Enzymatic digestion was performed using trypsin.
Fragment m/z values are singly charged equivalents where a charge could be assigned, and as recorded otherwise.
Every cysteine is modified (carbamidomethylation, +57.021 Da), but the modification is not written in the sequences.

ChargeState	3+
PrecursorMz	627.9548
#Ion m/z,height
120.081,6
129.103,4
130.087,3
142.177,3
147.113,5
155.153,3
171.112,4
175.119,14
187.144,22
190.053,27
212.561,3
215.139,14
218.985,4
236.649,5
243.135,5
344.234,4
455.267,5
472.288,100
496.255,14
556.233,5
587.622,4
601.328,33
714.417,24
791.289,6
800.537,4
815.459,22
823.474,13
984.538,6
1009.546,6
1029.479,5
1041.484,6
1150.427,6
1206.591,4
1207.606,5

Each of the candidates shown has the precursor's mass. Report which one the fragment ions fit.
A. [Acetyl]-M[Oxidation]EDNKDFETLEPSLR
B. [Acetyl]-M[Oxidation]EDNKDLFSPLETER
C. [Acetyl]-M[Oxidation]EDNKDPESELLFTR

A: [Acetyl]-M[Oxidation]EDNKDFETLEPSLR. The b and y ion matches total 9 for A, 4 for B and 4 for C.

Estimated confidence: confident
Peak labels: {"Imm-F": 120.081, "y1": 175.119, "internal-TL-CO": 187.144, "b1": 190.053, "internal-TL": 215.139, "y4^2": 236.649, "internal-LE": 243.135, "y4-NH3": 455.267, "y4": 472.288, "y5": 601.328, "y6": 714.417, "b6": 791.289, "y7": 815.459, "b9-H2O": 1150.427, "y10": 1206.591}